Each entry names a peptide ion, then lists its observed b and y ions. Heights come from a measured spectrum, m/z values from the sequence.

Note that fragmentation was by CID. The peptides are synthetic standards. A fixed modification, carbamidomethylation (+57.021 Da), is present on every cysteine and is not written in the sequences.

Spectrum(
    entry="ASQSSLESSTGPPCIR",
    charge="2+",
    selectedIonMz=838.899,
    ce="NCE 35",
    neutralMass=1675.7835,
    ms2={287.1350: (1, "b3"), 288.2030: (1, "y2"), 374.1670: (1, "b4"), 444.2238: (1, "y8 2+"), 448.2337: (1, "y3"), 461.1991: (1, "b5"), 545.2864: (5, "y4"), 552.2611: (1, "y10 2+"), 574.2831: (5, "b6"), 642.3392: (100, "y5"), 652.3192: (1, "y12 2+"), 695.8352: (1, "y13 2+"), 699.3607: (54, "y6"), 703.3257: (8, "b7"), 759.8645: (6, "y14 2+"), 790.3577: (8, "b8"), 800.4083: (26, "y7"), 803.3805: (5, "y15 2+"), 877.3898: (6, "b9"), 887.4404: (19, "y8"), 974.4724: (33, "y9"), 978.4374: (10, "b10"), 1035.4589: (31, "b11"), 1103.5150: (26, "y10"), 1132.5117: (2, "b12"), 1216.5990: (11, "y11"), 1229.5645: (1, "b13"), 1303.6311: (4, "y12"), 1389.5951: (3, "b14"), 1390.6631: (5, "y13"), 1502.6792: (7, "b15"), 1605.7537: (1, "y15")}
)

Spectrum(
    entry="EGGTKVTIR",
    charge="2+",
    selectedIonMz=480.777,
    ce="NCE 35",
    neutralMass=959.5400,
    ms2={175.1190: (23, "y1"), 187.0713: (2, "b2"), 237.1214: (1, "b5 2+"), 244.0928: (4, "b3"), 288.2030: (11, "y2"), 308.7107: (16, "y5 2+"), 337.1794: (6, "b7 2+"), 345.1405: (6, "b4"), 359.2345: (8, "y6 2+"), 387.7452: (44, "y7 2+"), 389.2507: (92, "y3"), 416.2560: (100, "y8 2+"), 488.3191: (87, "y4"), 572.3038: (9, "b6"), 616.4141: (39, "y5"), 673.3515: (4, "b7"), 717.4617: (9, "y6"), 774.4832: (4, "y7"), 786.4356: (14, "b8"), 831.5047: (2, "y8")}
)

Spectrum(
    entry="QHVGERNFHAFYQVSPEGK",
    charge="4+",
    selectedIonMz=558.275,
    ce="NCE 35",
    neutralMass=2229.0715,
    ms2={167.0921: (1, "y3 2+"), 183.1002: (1, "b3 2+"), 204.1343: (15, "y2"), 215.6185: (4, "y4 2+"), 236.4576: (1, "b6 3+"), 259.1345: (12, "y5 2+"), 266.1248: (1, "b2"), 274.4720: (1, "b7 3+"), 276.1323: (1, "b5 2+"), 308.6687: (5, "y6 2+"), 323.4948: (1, "b8 3+"), 333.1768: (2, "y3"), 354.1828: (2, "b6 2+"), 365.1932: (1, "b3"), 369.1811: (1, "b9 3+"), 372.6980: (5, "y7 2+"), 392.8601: (2, "b10 3+"), 411.2043: (2, "b7 2+"), 421.5436: (1, "y11 3+"), 430.2296: (56, "y4"), 441.8829: (5, "b11 3+"), 454.2296: (21, "y8 2+"), 470.5665: (1, "y12 3+"), 484.7385: (2, "b8 2+"), 496.2373: (22, "b12 3+"), 508.5808: (1, "y13 3+"), 517.2617: (100, "y5"), 527.7639: (6, "y9 2+"), 538.9235: (27, "b13 3+"), 551.2573: (4, "b5"), 553.2679: (1, "b9 2+"), 560.6145: (1, "y14 3+"), 563.2824: (1, "y10 2+"), 571.9464: (7, "b14 3+"), 600.9570: (8, "b15 3+"), 603.6287: (1, "y15 3+"), 616.3301: (76, "y6"), 622.6358: (13, "y16 3+"), 631.8118: (1, "y11 2+"), 633.3079: (1, "b16 3+"), 655.6586: (21, "y17 3+"), 662.3207: (10, "b11 2+"), 676.3221: (7, "b17 3+"), 695.3293: (3, "b18 3+"), 701.3449: (5, "y18 3+"), 705.3461: (2, "y12 2+"), 743.8524: (47, "b12 2+"), 744.3887: (47, "y7"), 762.3675: (1, "y13 2+"), 807.8817: (16, "b13 2+"), 821.4012: (1, "b7"), 840.4181: (3, "y14 2+"), 857.4158: (4, "b14 2+"), 900.9319: (2, "b15 2+"), 907.4520: (15, "y8"), 933.4501: (1, "y16 2+"), 968.4697: (1, "b8"), 1054.5204: (1, "y9"), 1125.5575: (1, "y10"), 1323.6342: (1, "b11")}
)

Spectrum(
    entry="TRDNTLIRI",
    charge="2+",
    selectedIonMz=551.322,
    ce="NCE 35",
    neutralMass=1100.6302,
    ms2={244.1166: (1, "b4 2+"), 257.6892: (1, "y4 2+"), 258.1561: (20, "b2"), 288.2030: (19, "y2"), 294.6404: (2, "b5 2+"), 308.2130: (1, "y5 2+"), 351.1825: (3, "b6 2+"), 365.2345: (1, "y6 2+"), 373.1830: (55, "b3"), 401.2871: (18, "y3"), 407.7245: (1, "b7 2+"), 422.7480: (1, "y7 2+"), 485.7751: (100, "b8 2+"), 500.7986: (16, "y8 2+"), 514.3712: (19, "y4"), 588.2736: (14, "b5"), 615.4188: (16, "y5"), 701.3577: (52, "b6"), 729.4617: (65, "y6"), 814.4418: (65, "b7"), 844.4887: (67, "y7"), 970.5428: (3, "b8"), 1000.5898: (1, "y8")}
)

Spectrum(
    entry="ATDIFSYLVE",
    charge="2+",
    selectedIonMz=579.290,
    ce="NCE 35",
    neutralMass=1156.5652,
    ms2={173.0921: (1, "b2"), 247.1288: (12, "y2"), 288.1190: (3, "b3"), 360.2129: (19, "y3"), 401.2031: (23, "b4"), 523.2762: (69, "y4"), 548.2715: (100, "b5"), 610.3083: (99, "y5"), 635.3035: (51, "b6"), 757.3767: (37, "y6"), 798.3668: (29, "b7"), 870.4608: (1, "y7"), 911.4509: (28, "b8"), 985.4877: (1, "y8"), 1010.5193: (82, "b9")}
)

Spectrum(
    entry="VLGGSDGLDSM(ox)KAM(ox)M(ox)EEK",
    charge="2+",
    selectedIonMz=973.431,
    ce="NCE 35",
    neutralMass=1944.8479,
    ms2={270.1812: (1, "b3"), 276.1554: (7, "y2"), 327.2027: (3, "b4"), 405.1980: (4, "y3"), 414.2347: (3, "b5"), 529.2617: (43, "b6"), 552.2334: (20, "y4"), 586.2831: (4, "b7"), 624.2513: (11, "y10 2+"), 624.3005: (11, "b13 2+"), 680.7933: (2, "y11 2+"), 697.8182: (2, "b14 2+"), 699.2688: (32, "y5"), 699.3672: (32, "b8"), 709.3040: (44, "y12 2+"), 766.8175: (11, "y13 2+"), 770.3059: (30, "y6"), 771.3359: (10, "b15 2+"), 810.3335: (9, "y14 2+"), 814.3941: (82, "b9"), 835.8572: (100, "b16 2+"), 838.8442: (21, "y15 2+"), 867.3550: (86, "y16 2+"), 898.4009: (43, "y7"), 900.3784: (59, "b17 2+"), 901.4261: (19, "b10"), 923.8970: (30, "y17 2+"), 1045.4363: (9, "y8"), 1048.4615: (9, "b11"), 1132.4683: (95, "y9"), 1176.5565: (8, "b12"), 1247.4952: (64, "y10"), 1247.5936: (64, "b13"), 1360.5793: (3, "y11"), 1394.6290: (18, "b14"), 1417.6007: (76, "y12"), 1532.6277: (7, "y13"), 1541.6644: (6, "b15"), 1619.6598: (1, "y14"), 1670.7070: (15, "b16"), 1676.6812: (1, "y15"), 1733.7026: (4, "y16"), 1799.7496: (8, "b17")}
)

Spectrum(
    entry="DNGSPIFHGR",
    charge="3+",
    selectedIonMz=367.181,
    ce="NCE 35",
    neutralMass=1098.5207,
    ms2={175.1190: (1, "y1"), 185.1033: (5, "y3 2+"), 230.0771: (24, "b2"), 232.1404: (3, "y2"), 258.6375: (4, "y4 2+"), 287.0986: (2, "b3"), 315.1795: (6, "y5 2+"), 363.7059: (1, "y6 2+"), 369.1993: (4, "y3"), 374.1306: (1, "b4"), 407.2219: (18, "y7 2+"), 435.7327: (100, "y8 2+"), 463.2118: (1, "b9 2+"), 471.1834: (1, "b5"), 492.7541: (3, "y9 2+"), 516.2678: (50, "y4"), 584.2675: (1, "b6"), 629.3518: (4, "y5"), 726.4045: (1, "y6")}
)